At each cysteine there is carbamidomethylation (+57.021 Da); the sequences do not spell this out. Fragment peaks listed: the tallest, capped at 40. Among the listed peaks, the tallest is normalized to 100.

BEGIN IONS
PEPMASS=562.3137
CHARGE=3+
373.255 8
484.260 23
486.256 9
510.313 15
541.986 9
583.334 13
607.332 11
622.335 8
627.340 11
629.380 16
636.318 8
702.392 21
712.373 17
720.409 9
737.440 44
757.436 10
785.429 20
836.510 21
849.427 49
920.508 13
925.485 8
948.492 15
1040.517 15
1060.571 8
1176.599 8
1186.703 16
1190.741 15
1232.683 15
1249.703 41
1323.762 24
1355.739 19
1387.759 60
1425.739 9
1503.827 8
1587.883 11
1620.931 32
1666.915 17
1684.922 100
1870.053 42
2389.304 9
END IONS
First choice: PSLHGPLM[+15.9949]VLNHVVR
Confidence: 0.99
PTMs: oxidation on M8; Error: -3.0 ppm; Bonds covered: 7 of 14; From protein: Ran GTPase-activating protein 1 (Rangap1, P46061); Precursor neutral mass: 1683.919 Da; Termini: one end was not made by the enzyme
Labelled peaks: 373.26 y3 +VVR | 510.31 y4 +H | 737.44 y6 +LN | 836.51 y7 +V | 1387.76 y12 | 1587.88 y14 +SL | 702.39 b7 | 849.43 b8 +M[+15.9949] | 948.49 b9 +V | 607.33 y5-17 | 720.41 y6-17 | 1186.70 y11-64 | 1323.76 y12-64 | 785.43 y14-18^2 | 1684.92 p

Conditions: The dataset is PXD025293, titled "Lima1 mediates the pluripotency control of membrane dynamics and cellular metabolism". The analysed material came from Mus musculus. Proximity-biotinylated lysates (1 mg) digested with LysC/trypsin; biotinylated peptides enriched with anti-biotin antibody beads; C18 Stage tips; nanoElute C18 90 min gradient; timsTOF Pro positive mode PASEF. Recorded for this sample: treatment: proximity-dependent biotinylation of Lima1 interactors; extract: anti-biotin antibody enrichment of biotinylated peptides. Peptides were generated by digestion with trypsin. MS used: timsTOF Pro. These are deconvoluted peaks, so an ion of higher charge, the precursor included, can appear at its 1+ m/z.